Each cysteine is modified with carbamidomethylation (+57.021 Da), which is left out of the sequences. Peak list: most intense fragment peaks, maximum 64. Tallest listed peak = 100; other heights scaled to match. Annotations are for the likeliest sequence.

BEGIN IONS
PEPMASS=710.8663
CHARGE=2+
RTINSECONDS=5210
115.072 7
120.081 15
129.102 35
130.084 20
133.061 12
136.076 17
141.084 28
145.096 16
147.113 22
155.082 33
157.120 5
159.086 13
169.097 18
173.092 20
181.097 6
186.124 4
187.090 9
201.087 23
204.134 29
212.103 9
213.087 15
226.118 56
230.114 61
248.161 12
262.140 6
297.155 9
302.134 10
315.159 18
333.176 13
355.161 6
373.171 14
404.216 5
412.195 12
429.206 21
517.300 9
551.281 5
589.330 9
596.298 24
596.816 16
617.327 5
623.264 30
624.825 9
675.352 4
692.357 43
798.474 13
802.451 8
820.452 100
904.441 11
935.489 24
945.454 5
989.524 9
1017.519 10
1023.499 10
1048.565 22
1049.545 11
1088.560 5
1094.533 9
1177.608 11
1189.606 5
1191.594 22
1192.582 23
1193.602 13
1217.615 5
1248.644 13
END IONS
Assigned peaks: 147.113 y1, 204.134 y2, 333.176 y3, 404.216 y4, 517.300 y5, 798.474 y8, 935.489 y9, 1048.565 y10, 1177.608 y11, 1248.644 y12, 624.825 y12^2, 675.352 y13^2, 173.092 b2, 373.171 b4, 623.264 b6, 904.441 b9, 1017.519 b10, 1088.560 b11, 1217.615 b12, 129.102 y1-18, 186.124 y2-18, 155.082 b2-18, 226.118 b3-18, 355.161 b4-18, 145.096 a2, 989.524 a10, 1189.606 a12, 302.134 int(TAE)
Candidate: ATAEIDPALLAEGK with a sodium ion in place of a proton (+21.982 Da); the site is not settled
Reliability: probable, 90%
Other candidates: none found

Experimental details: Derived from Cercospora armoraciae. Sample details: material: hyphal exudate droplets; medium: potato dextrose agar; time: 20 days growth. The peptides result from digestion with trypsin. The instrument used was Orbitrap Fusion Lumos.